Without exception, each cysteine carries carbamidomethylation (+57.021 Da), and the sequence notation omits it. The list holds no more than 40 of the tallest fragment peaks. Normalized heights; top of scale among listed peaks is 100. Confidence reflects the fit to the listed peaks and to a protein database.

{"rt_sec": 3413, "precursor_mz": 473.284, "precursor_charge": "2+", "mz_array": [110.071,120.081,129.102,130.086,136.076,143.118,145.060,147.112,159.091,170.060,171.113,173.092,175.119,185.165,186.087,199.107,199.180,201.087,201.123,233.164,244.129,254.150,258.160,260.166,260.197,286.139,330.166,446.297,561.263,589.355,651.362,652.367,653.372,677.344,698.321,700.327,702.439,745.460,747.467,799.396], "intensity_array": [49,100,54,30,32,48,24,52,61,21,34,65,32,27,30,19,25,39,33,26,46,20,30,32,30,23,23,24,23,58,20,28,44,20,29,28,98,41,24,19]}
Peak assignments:
147.112	y1
260.197	y2
589.355	y5
702.439	y6
145.060	b2
244.129	b3
129.102	y1-H2O
130.086	y1-NH3
330.166	int(LTD)
What it could be:
- SGVLTDLLK - 0.99
PTMs: none
Elemental formula: C42H76N10O14
Share of listed intensity explained: 28%
Backbone bonds with an ion: 5 of 8
Neutral mass: 944.553 Da
Residues the ladder does not order: S1-G2, T5-L7

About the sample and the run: Protease: trypsin. Instrument and fragmentation method: Orbitrap Fusion, HCD.